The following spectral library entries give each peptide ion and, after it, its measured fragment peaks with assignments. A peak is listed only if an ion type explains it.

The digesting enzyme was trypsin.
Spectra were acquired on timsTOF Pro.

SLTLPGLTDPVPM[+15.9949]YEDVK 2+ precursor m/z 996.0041
284.16 = 5% <b3-18>
302.17 = 17% <b3>
397.25 = 12% <b4-18>
415.25 = 7% <b4>
484.24 = 8% <internal-PGLTD>
494.30 = 3% <b5-18>
569.32 = 5% <b6>
653.32 = 3% <y5>
664.40 = 6% <b7-18>
765.45 = 3% <b8-18>
783.45 = 4% <b8>
845.42 = 3% <y15^2>
897.40 = 28% <y7>
898.48 = 10% <b9>
964.00 = 4% <precursor-64^2>
1093.51 = 21% <y9>
1094.60 = 6% <b11>
1208.55 = 2% <y10>
1309.60 = 6% <y11>
1512.75 = 10% <y14-64>
1558.74 = 9% <y14-18>
1576.75 = 100% <y14>
1790.88 = 8% <y16>
Estimated probability: 0.99

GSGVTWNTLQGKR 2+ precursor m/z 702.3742
360.24 = 1% <y3>
488.29 = 2% <y4>
693.37 = 7% <precursor-18^2>
816.47 = 8% <y7>
1002.54 = 9% <y8>
1103.60 = 16% <y9>
1346.72 = 2% <y12>
1403.74 = 100% <precursor>
Estimated probability: 0.99

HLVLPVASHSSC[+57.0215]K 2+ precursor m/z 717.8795
223.16 = 1% <a2>
251.15 = 3% <b2>
332.20 = 1% <b3-18>
350.22 = 5% <b3>
463.30 = 8% <b4>
543.27 = 1% <y10^2>
618.26 = 1% <y5>
644.82 = 1% <b12^2>
705.29 = 2% <y6>
730.47 = 1% <b7>
776.34 = 3% <y7>
875.40 = 3% <y8>
972.45 = 18% <y9>
1085.54 = 3% <y10>
1184.61 = 14% <y11>
1297.71 = 2% <y12>
1434.75 = 100% <precursor>
Estimated probability: 0.99

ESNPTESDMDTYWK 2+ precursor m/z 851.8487
313.11 = 8% <b3-18>
333.19 = 5% <y2>
512.20 = 6% <b5-17>
597.30 = 8% <y4>
641.24 = 5% <b6-17>
712.33 = 5% <y5>
843.37 = 5% <y6>
958.39 = 7% <y7>
1045.42 = 31% <y8>
1156.45 = 4% <y9-18>
1174.47 = 14% <y9>
1354.56 = 18% <y11-18>
1372.57 = 100% <y11>
1468.60 = 10% <y12-18>
1486.62 = 10% <y12>
Estimated probability: 0.99